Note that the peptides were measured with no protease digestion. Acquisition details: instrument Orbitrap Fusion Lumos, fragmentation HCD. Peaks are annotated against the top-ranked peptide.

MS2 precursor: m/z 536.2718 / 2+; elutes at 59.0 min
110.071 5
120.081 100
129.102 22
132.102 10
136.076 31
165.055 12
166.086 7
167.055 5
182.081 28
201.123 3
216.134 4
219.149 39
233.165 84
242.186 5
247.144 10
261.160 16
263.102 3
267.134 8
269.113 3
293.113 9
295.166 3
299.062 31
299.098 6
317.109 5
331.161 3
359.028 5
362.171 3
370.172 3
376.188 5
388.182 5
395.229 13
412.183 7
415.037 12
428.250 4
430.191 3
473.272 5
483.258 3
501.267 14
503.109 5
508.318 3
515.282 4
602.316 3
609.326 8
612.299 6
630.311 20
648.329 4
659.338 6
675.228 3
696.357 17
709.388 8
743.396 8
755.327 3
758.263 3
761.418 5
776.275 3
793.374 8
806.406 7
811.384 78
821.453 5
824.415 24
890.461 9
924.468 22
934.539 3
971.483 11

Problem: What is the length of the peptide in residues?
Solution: It contains 9 residues.

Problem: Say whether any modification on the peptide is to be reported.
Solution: No, none.

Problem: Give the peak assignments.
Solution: 120.081: immonium F | 136.076: immonium Y | 182.081: y_1 | 216.134: int. SK | 233.165: a_2 | 261.160: b_2 | 293.113: y_2-H2O | 331.161: int. DSK | 376.188: b_3 | 388.182: int. DSKG | 428.250: int. KGLE | 609.326: y_5 | 648.329: b_6 | 696.357: y_6 | 761.418: b_7 | 793.374: y_7-H2O | 811.384: y_7 | 890.461: b_8 | 924.468: y_8

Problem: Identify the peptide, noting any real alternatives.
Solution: FLDSKGLEY
Confidence in the match: near certain, 99%

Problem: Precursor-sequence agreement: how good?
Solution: The calculated m/z equals 536.2715; accordingly, the error equals +0.6 ppm.

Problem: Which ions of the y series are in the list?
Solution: y1, y5, y6, y7 and y8.

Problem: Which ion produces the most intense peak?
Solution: Ion: immonium F. m/z: 120.081. Corresponds to the immonium ion of phenylalanine.

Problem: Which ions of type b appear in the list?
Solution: b2, b3, b6, b7 and b8.